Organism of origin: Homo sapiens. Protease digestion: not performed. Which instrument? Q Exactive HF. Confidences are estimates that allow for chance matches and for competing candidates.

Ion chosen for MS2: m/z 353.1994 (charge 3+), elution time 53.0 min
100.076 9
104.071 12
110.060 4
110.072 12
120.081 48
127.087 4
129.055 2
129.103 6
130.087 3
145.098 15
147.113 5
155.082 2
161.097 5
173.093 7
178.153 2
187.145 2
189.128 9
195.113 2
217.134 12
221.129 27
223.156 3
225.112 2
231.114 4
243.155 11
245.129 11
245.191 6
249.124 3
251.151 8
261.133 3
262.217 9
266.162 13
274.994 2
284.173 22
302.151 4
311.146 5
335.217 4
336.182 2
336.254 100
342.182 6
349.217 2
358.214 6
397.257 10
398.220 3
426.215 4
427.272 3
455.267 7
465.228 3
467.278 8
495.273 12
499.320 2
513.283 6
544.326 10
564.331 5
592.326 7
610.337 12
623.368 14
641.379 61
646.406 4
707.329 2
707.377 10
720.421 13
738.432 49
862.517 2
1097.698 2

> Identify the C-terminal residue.
K, that is, lysine.

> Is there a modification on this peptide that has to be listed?
No modification to report.

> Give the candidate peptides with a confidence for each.
ATFPPFLHK
Confidence in the match: 99%
Other possibilities: none

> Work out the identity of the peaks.
641.379 -> y5; 738.432 -> y6; 120.081 -> immonium F; 284.173 -> y2; 145.098 -> a2; 266.162 -> y2-H2O; 110.072 -> immonium H; 495.273 -> internal PFLH; 544.326 -> y4; 397.257 -> y3; 455.267 -> internal PPFL; 592.326 -> internal PPFLH; 173.093 -> b2; 129.103 -> y1-H2O; 342.182 -> internal FPP; 358.214 -> internal PFL; 147.113 -> y1; 302.151 -> b3-H2O; 398.220 -> internal FLH; 130.087 -> y1-NH3; 155.082 -> b2-H2O

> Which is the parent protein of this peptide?
Protein unc-79 homolog (UNC79, Q9P2D8), residues 183 to 191.

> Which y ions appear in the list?
y1, y2, y3, y4, y5 and y6.

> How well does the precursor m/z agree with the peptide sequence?
Using the theoretical m/z of 353.1992, one obtains an error of +0.7 ppm.